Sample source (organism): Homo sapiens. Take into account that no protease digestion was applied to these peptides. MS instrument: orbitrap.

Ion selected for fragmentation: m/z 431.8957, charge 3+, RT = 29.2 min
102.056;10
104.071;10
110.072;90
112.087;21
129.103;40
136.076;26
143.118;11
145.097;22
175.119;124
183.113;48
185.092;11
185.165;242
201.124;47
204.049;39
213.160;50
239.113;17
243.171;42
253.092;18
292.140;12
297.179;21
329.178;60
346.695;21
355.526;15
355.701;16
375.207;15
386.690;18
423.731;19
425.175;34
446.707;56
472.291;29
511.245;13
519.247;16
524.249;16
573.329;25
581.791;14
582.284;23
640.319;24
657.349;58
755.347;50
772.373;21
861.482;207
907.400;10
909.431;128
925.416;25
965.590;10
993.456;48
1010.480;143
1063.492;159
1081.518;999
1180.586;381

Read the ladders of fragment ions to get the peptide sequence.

A neutral mass of 1292.665 Da follows from the precursor at m/z 431.8957 with charge 3+.

y series | from C-terminus | start H2O + H+ (19.018):
y1 175.119: +156.101 = R
y? 657.349: +482.230 = an unassigned stretch
y? 772.373: +115.024 = D
y? 909.431: +137.058 = H
y? 1010.480: +101.049 = T
y? 1081.518: +71.038 = A
y? 1180.586: +99.068 = V
What remains between the final y ion and the whole peptide (MH+)? 113.09 = L/I

Together the steps give LVATHD[gap 482.230]R, with each open stretch written as its mass. Any L could be I.

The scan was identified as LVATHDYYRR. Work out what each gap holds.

- YYR: calculated 482.228, observed 482.230
The whole peptide comes to 1292.663 Da, against 1292.665 measured.

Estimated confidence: 0.99
Annotated peaks: 110.072 = immonium H | 112.087 = immonium R-NH3 | 136.076 = immonium Y | 175.119 = y1+ | 185.165 = a2+ | 213.160 = b2+ | 239.113 = int TH | 253.092 = int HD | 329.178 = y4++ | 386.690 = y5++ | 425.175 = int ATHD | 446.707 = y6-NH3++ | 581.791 = y9-H2O++ | 582.284 = y9-NH3++ | 640.319 = y4-NH3+ | 657.349 = y4+ | 755.347 = y5-NH3+ | 772.373 = y5+ | 909.431 = y6+ | 993.456 = y7-NH3+ | 1010.480 = y7+ | 1081.518 = y8+ | 1180.586 = y9+